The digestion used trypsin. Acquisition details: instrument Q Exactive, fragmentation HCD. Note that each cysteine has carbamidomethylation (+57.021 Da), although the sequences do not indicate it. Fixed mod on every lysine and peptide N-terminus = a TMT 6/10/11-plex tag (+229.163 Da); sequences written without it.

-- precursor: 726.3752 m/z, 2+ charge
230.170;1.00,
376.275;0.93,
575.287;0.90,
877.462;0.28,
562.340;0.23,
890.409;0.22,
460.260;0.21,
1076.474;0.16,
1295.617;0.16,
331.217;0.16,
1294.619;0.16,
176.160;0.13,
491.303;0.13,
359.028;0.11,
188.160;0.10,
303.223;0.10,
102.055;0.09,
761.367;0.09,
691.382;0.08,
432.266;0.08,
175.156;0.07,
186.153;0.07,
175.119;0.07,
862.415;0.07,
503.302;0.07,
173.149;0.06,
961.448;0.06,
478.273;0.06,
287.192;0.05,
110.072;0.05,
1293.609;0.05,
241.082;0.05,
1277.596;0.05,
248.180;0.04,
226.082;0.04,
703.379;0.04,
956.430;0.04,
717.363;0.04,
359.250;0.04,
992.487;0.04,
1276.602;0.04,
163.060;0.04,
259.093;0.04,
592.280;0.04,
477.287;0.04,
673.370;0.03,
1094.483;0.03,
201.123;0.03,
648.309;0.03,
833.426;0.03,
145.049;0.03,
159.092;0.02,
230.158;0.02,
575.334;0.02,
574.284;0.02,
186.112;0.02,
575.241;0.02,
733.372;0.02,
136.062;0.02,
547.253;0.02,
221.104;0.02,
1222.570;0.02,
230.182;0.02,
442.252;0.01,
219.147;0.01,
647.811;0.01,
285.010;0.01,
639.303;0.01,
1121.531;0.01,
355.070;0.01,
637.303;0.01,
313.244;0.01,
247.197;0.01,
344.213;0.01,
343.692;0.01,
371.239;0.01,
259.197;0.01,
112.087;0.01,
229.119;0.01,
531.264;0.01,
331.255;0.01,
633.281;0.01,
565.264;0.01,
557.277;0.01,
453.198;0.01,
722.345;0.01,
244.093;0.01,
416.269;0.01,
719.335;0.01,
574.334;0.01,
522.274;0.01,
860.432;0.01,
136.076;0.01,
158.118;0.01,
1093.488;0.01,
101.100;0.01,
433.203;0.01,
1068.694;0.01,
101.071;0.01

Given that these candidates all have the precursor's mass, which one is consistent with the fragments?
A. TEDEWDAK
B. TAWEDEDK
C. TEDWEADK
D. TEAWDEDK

Which one? C, TEDWEADK.

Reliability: 0.99
Assigned peaks:
376.275	y1
491.303	y2
562.340	y3
691.382	y4
877.462	y5
992.487	y6
1121.531	y7
331.217	b1
460.260	b2
575.287	b3
761.367	b4
890.409	b5
961.448	b6
1076.474	b7
359.250	y1-NH3
673.370	y4-H2O
860.432	y5-NH3
442.252	b2-H2O
557.277	b3-H2O
303.223	a1
432.266	a2
733.372	a4
862.415	a5
717.363	prec-H2O++
102.055	imm(E)
159.092	imm(W)
230.170	whole tag